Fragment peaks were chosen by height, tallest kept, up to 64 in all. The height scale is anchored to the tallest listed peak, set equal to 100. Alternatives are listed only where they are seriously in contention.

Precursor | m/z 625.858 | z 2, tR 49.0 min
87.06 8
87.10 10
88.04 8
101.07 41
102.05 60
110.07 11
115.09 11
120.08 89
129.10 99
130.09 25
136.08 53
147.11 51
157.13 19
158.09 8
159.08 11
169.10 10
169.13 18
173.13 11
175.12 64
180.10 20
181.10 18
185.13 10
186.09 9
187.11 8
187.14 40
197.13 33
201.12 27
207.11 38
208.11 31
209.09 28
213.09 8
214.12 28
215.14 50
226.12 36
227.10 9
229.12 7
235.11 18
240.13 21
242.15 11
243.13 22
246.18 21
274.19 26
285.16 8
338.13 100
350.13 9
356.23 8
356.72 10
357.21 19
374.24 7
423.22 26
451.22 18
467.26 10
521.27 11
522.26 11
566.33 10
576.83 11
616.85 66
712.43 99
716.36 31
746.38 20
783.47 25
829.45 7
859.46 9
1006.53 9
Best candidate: QPELAPQLQVK
Chance of being right: 99%
PTMs: none; Backbone bonds with an ion: 6 of 10; Precursor neutral mass: 1249.701 Da; Residues the ladder does not order: Q1-P2, E3-L4, P6-L8
Explained peaks: a1+ 101.07 | imm. E 102.05 | y1-H2O+ 129.10 | y1-NH3+ 130.09 | y1+ 147.11 | b2-H2O+ 208.11 | b2-NH3+ 209.09 | b2+ 226.12 | y2+ 246.18 | b3-NH3+ 338.13 | y3-H2O+ 356.23 | y6++ 356.72 | y3-NH3+ 357.21 | y3+ 374.24 | b4-NH3+ 451.22 | PQLQ internal 467.26 | b5-H2O+ 521.27 | PQLQV internal 566.33 | p-H2O++ 616.85 | y6+ 712.43 | b7-H2O+ 746.38 | y7+ 783.47 | b8-H2O+ 859.46

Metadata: The proteins had been digested by trypsin. These spectra were measured on Q Exactive.